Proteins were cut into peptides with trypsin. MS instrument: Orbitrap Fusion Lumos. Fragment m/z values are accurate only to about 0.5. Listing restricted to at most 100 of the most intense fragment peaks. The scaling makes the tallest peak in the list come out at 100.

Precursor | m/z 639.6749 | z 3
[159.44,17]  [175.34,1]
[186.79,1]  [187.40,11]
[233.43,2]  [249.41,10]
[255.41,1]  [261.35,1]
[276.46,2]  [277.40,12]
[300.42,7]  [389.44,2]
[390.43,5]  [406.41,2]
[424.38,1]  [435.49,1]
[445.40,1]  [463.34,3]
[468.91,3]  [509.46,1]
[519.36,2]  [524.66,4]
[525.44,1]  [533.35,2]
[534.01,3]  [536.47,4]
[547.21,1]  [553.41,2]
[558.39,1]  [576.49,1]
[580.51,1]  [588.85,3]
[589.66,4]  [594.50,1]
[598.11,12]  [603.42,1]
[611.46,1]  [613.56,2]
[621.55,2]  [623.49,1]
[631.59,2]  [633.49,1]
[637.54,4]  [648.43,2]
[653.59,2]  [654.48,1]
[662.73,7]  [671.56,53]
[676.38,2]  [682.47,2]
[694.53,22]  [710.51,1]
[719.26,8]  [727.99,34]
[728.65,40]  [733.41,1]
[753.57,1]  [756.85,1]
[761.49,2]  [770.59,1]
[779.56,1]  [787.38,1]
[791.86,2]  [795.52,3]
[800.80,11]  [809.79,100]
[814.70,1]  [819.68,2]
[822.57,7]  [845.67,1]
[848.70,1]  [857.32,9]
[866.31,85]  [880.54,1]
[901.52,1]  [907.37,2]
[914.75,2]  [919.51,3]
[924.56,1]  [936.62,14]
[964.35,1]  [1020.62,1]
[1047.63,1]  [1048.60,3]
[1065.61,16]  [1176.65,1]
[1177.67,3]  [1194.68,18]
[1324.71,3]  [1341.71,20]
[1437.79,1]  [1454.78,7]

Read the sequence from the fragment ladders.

For precursor m/z 639.6749 and charge 3+: neutral mass 1916.003 Da.

y series (read from the C-terminus; start 19.018, water plus a proton):
y 389.44: +370.42 = an unassigned stretch
y 536.47: +147.03 = F
y 637.54: +101.07 = T
y 694.53: +56.99 = G
y 822.57: +128.04 = K/Q
y 936.62: +114.05 = N
y 1065.61: +128.99 = E
y 1194.68: +129.07 = E
y 1341.71: +147.03 = F
y 1454.78: +113.07 = L/I
Gap between the last y ion and the whole peptide (MH+): 462.23 = an unassigned stretch

b series read N-terminus first; origin at a proton (1.007):
b 187.40: +186.39 = perhaps W, or A + D, or E + G, or S + V (order unknown)
b 300.42: +113.02 = L/I
b 463.34: +162.92 = Y

That gives [186.39 Da]LYLFEEN(K/Q)GTF[370.42 Da]; these steps do not settle the rest. Any L could be I.

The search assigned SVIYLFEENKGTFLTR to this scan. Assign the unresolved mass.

186.39 = SV (calculated 186.100)
370.42 = LTR (calculated 370.233)
Whole peptide: calculated 1916.004 Da, measured 1916.003.

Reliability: 99%
What each peak is:
  809.79 y13²⁺
  866.31 y14²⁺
  671.56 y11²⁺
  727.99 y12²⁺
  694.53 y6
  1341.71 y11
  1194.68 y10
  159.44 a2
  1065.61 y9
  936.62 y8
  598.11 y10²⁺
  187.40 b2
  800.80 y13-H2O²⁺ or y13-NH3²⁺
  857.32 y14-H2O²⁺
  300.42 b3
  822.57 y7
  1454.78 y12
  536.47 y4
  637.54 y5
  1324.71 y11-NH3
  1177.67 y10-NH3
  588.85 y10-H2O²⁺
  463.34 b4
  1048.60 y9-NH3
  468.91 y8²⁺
  919.51 y8-NH3
  389.44 y3